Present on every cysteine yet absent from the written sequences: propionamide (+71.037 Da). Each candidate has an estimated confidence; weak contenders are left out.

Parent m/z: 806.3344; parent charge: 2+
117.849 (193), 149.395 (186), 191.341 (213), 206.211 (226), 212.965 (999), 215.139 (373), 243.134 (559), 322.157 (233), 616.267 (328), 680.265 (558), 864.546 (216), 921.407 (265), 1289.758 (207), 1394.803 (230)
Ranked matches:
* IEEGM(ox)DQINEDM(ox)R: fairly high
Matched intensity: 48%
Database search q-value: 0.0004
Taxon: Bos taurus
Measured neutral mass: 1610.654 Da
Order not fixed by the main ion series: I1-E2, E3-D6, Q7-I8, N9-D11, M12-R13
Ion assignments: a2 (215.139) | b2 (243.134) | y2 (322.157) | y5-64 (616.267) | y5 (680.265) | y7 (921.407)

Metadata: This one is from Bos taurus. Conditions of this sample: strain: German Holstein; material: kidney cortex and medulla; medium: total mixed ration, 15% crude protein. Enzymatic digestion was performed using trypsin. Instrument = Q Exactive HF.